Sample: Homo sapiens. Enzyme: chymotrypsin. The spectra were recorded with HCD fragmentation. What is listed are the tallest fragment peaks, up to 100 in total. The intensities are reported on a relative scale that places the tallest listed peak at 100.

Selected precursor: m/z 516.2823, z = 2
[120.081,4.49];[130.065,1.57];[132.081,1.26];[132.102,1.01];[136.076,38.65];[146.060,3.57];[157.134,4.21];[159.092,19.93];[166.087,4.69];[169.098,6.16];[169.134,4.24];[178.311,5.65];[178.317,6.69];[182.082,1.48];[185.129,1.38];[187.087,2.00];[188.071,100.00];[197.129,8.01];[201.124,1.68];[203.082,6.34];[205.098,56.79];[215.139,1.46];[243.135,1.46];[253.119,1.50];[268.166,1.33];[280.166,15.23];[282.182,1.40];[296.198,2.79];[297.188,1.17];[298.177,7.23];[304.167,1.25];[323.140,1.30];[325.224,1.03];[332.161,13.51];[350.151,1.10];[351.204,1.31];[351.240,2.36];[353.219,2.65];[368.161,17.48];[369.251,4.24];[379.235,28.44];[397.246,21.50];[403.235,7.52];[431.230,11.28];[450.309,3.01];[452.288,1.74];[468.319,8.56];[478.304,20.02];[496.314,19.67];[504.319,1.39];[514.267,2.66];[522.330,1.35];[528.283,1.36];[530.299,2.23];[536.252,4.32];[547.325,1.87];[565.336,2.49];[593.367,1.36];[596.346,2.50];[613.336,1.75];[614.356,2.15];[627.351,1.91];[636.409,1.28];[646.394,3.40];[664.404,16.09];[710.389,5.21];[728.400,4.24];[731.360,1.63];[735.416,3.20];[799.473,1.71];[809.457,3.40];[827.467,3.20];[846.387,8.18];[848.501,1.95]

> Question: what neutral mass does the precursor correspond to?
1030.550 Da; that is (m/z − 1.00728) times 2.

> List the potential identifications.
{"VPVTVPAYW": "98%"}

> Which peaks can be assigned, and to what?
136.076 = imm(Y), 159.092 = imm(W), 169.098 = int. PA, 169.134 = a2, 187.087 = y1-H2O, 197.129 = b2, 201.124 = int. VT, 205.098 = y1, 268.166 = int. VPA, 280.166 = int. PVT-H2O, 296.198 = b3, 298.177 = int. PVT, 332.161 = int. PAY, 350.151 = y2-H2O, 368.161 = y2, 369.251 = a4, 379.235 = b4-H2O, 397.246 = b4, 431.230 = int. VPAY, 468.319 = a5, 478.304 = b5-H2O, 496.314 = b5, 536.252 = y4, 565.336 = int. PVTVPA, 593.367 = b6, 636.409 = a7, 646.394 = b7-H2O, 664.404 = b7, 799.473 = a8, 809.457 = b8-H2O, 827.467 = b8

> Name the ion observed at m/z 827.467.
Assignment for m/z 827.467: b8, i.e. the first 8 residues (VPVTVPAY), charge 1+.